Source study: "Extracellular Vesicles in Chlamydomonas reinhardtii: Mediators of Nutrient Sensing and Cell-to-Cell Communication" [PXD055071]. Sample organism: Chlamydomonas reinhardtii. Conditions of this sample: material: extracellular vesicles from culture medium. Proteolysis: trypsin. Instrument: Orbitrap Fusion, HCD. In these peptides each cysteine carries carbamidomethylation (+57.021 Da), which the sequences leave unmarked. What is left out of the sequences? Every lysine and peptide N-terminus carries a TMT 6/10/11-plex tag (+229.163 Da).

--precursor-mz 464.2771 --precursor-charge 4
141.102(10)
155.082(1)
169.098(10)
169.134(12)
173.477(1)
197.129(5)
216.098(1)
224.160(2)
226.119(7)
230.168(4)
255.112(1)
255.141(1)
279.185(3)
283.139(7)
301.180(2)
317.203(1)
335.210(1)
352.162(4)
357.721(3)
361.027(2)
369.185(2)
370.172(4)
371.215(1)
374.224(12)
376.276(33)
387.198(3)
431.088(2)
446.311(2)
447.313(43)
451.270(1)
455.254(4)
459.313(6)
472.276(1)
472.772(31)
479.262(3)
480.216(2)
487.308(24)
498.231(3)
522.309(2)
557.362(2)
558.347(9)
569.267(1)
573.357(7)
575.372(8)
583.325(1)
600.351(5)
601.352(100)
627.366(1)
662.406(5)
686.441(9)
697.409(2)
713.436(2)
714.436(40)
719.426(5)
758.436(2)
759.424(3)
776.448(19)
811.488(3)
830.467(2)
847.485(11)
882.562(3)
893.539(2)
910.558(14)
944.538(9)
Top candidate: SGINLPVPAGGSQAK, 99%
PTMs: only the fixed ones
Error: +0.9 ppm
Explained intensity: 90%
Organism: Chlamydomonas reinhardtii
Neutral mass: 1853.079 Da
Residues the ladder does not order: none
Matched peaks: 376.28 y1, 447.31 y2, 224.16 y2^2+, 575.37 y3, 662.41 y4, 719.43 y5, 776.45 y6, 847.49 y7, 944.54 y8, 472.77 y8^2+, 522.31 y9^2+, 317.20 b1, 374.22 b2, 487.31 b3, 601.35 b4, 714.44 b5, 811.49 b6, 910.56 b7, 557.36 y3-H2O, 558.35 y3-NH3, 758.44 y6-H2O, 759.42 y6-NH3, 697.41 b5-NH3, 459.31 a3, 573.36 a4, 686.44 a5, 882.56 a7, 141.10 internal PA-CO, 169.10 internal PA, 169.13 internal PV-CO, 197.13 internal PV, 216.10 internal SQ, 226.12 internal PAG, 283.14 internal PAGG, 370.17 internal PAGGS, 479.26 internal PVPAGG, 498.23 internal PAGGSQ, 230.17 cleaved tag